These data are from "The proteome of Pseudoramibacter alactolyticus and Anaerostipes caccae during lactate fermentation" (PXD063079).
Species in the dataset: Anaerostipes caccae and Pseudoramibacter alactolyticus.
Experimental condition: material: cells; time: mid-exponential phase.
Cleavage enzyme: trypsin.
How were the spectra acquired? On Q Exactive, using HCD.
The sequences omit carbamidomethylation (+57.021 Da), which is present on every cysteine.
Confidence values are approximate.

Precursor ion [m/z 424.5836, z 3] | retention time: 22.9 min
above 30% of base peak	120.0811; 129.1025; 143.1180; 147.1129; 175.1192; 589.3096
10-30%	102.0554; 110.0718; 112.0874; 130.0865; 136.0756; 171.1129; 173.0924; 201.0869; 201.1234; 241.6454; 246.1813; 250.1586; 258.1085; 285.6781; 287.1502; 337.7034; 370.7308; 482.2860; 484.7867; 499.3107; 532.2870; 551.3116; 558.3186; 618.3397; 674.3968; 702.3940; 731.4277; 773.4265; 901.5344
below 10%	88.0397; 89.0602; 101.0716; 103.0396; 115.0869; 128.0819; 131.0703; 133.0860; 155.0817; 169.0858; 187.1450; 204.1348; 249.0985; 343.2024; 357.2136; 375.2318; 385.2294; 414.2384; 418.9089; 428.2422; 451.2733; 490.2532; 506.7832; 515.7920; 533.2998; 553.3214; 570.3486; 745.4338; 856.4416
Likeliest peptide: FRLDGIAPARR
Certainty: 99%
Modifications: none; Calculated mass: 1270.7258 Da; Error: +2.5 ppm; Matched intensity: 41%; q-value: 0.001; Protein's organism: Anaerostipes caccae
Fragment annotation:
| m/z | ion |
|---|---|
| 175.1192 | y1 |
| 499.3107 | y4 |
| 250.1586 | y4²⁺ |
| 570.3486 | y5 |
| 285.6781 | y5²⁺ |
| 370.7308 | y7²⁺ |
| 428.2422 | y8²⁺ |
| 484.7867 | y9²⁺ |
| 532.2870 | b4 |
| 589.3096 | b5 |
| 702.3940 | b6 |
| 773.4265 | b7 |
| 385.2294 | y3-NH3 |
| 482.2860 | y4-NH3 |
| 241.6454 | y4-NH3²⁺ |
| 553.3214 | y5-NH3 |
| 287.1502 | b2-NH3 |
| 674.3968 | a6 |
| 745.4338 | a7 |
| 418.9089 | parent-NH3³⁺ |
| 88.0397 | imm D |
| 112.0874 | imm R-NH3 |
| 120.0811 | imm F |